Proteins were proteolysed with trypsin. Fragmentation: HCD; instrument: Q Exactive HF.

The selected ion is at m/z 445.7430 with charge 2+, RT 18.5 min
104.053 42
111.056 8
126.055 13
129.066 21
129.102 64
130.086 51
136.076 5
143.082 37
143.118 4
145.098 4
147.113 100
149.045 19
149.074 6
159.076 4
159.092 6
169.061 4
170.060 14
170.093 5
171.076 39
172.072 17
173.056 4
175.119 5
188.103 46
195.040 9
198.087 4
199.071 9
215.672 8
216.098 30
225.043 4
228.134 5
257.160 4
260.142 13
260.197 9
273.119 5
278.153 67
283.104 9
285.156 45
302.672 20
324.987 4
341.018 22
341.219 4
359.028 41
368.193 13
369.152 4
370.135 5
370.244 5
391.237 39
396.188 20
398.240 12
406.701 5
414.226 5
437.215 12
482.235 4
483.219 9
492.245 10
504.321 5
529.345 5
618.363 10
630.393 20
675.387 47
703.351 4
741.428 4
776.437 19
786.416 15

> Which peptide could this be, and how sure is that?
NTGNILMK (99%)

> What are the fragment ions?
104.053 = imm M | 129.102 = y1-H2O | 130.086 = y1-NH3 | 147.113 = y1 | 159.076 = int. TG | 172.072 = int. GN | 188.103 = a2 | 198.087 = b2-H2O | 199.071 = b2-NH3 | 216.098 = b2 | 228.134 = int. NI | 260.142 = y2-H2O | 273.119 = b3 | 278.153 = y2 | 285.156 = int. GNI | 341.219 = int. NIL | 369.152 = b4-H2O | 370.135 = b4-NH3 | 391.237 = y3 | 398.240 = int. GNIL | 482.235 = b5-H2O | 483.219 = b5-NH3 | 504.321 = y4 | 618.363 = y5 | 675.387 = y6 | 776.437 = y7

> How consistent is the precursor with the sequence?
By calculation the m/z is 445.7418, which means an error of +2.6 ppm.

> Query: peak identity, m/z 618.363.
The identity of the m/z 618.363 peak is y5: the last 5 residues (NILMK), charge 1+.

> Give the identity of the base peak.
Peak at m/z 147.113, assigned y1: the last residue (K), charge 1+.